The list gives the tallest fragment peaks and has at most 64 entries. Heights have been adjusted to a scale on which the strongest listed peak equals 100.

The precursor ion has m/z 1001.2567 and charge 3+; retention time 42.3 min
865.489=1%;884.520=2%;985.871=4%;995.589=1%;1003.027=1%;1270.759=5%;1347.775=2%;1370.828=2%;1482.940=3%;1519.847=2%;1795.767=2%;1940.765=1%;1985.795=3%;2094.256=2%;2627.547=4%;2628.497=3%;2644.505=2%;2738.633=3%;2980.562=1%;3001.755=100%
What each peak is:
y8	884.52
y19	2094.26
b11	1347.78
b13 +AT	1519.85
b15++ +PL	865.49
b17++ +FL	995.59
b23-H2O	2627.55
b23-NH3	2628.50
precursor	3001.76
Candidate sequences:
1. [+57.0215]-YVLSPYKLNLVATPLFLKPGIPYPIK | doubtful, 25%
2. YVLSPYK[+57.0215]LNLVATPLFLKPGIPYPIK | doubtful, 15%
3. something else | tentative, 60%
Too few site-determining ions to place the modification firmly.
Precursor neutral mass: 3000.748 Da

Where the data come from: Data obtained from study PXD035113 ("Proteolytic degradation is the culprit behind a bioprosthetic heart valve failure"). The sample analysed here came from Homo sapiens. Proteins were cut into peptides with trypsin. The instrument used was maXis.